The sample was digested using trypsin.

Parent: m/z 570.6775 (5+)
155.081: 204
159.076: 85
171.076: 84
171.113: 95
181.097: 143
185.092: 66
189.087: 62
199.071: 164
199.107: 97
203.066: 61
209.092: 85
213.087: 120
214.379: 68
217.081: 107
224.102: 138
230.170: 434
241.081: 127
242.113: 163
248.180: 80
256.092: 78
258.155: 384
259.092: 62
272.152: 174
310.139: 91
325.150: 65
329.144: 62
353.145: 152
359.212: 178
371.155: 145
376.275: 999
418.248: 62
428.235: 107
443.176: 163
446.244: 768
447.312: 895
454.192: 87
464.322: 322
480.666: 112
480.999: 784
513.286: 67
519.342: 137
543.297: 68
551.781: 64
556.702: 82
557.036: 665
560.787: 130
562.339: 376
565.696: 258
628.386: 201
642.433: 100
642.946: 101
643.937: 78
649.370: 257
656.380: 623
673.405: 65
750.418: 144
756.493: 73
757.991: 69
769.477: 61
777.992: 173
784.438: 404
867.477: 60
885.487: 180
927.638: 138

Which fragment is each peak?
y1 376.275; y2 447.312; y3 562.339; y4 649.370; y5 750.418; y9++ 560.787; b1 359.212; b2 446.244; b3 543.297; b4 656.380; b5 784.438; b6 885.487; y9-H2O++ 551.781; b2-H2O 428.235; b6-H2O 867.477; a2 418.248; a4 628.386; internal PG 155.081; internal TS-H2O 171.076; internal TP-CO 171.113; internal TP-H2O 181.097; internal SP 185.092; internal TS 189.087; internal SE-H2O 199.071; internal TP 199.107; internal SD 203.066; internal SE 217.081; internal PGS-H2O 224.102; internal EE-H2O 241.081; internal PGS 242.113; internal EE 259.092; internal EPGS 371.155; internal PTED 443.176; tag ion 230.170

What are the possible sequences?
[+229.1629]-ESPLQTPTEDGSEEPGSETSDAK[+229.1629]
Estimated confidence: very high, 99%

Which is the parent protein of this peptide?
Microtubule-associated protein tau (MAPT, P10636), residues 45 to 67.